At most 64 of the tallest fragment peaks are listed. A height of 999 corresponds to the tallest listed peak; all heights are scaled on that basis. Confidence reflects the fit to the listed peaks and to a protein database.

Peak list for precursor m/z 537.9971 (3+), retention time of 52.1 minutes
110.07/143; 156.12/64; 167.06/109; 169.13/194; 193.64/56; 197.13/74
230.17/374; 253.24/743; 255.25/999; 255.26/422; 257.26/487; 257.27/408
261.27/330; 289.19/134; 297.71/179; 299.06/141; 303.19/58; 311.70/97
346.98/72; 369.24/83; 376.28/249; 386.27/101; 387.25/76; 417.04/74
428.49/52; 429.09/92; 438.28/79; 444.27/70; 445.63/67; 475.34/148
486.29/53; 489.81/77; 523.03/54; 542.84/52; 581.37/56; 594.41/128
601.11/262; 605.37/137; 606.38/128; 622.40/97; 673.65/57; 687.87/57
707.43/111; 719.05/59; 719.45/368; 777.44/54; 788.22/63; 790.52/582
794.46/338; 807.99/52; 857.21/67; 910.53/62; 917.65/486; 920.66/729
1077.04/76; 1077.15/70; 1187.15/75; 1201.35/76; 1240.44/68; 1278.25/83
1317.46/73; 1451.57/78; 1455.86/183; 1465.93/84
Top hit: [TMT6plex]-RVHPVSTMVK[TMT6plex] [99%]
Elemental formula: C66[13C]8H128N18[15N]2O17S | Mass error: -0.1 ppm | Bond coverage: 8 of 9 | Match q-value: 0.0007 | Termini: one end was not made by the enzyme
Fragment matches: 376.28 (y1) | 475.34 (y2) | 606.38 (y3) | 707.43 (y4) | 794.46 (y5) | 386.27 (b1) | 193.64 (b1++) | 622.40 (b3) | 311.70 (b3++) | 719.45 (b4) | 777.44 (y5-NH3) | 605.37 (b3-NH3) | 303.19 (b3-NH3++) | 444.27 (b6-H2O++) | 594.41 (a3) | 110.07 (immonium H) | 230.17 (tag ion)

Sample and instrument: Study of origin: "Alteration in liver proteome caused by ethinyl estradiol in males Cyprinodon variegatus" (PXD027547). This one is from Cyprinodon variegatus. Recorded for this sample: run type: fraction series; material: liver; sex: male; TMT mix: 5 ethinyl estradiol 100 ng/L pools and 5 solvent control (DMSO) pools; time: 7 days exposure. The protease used was trypsin. Data acquired on LTQ Orbitrap Elite.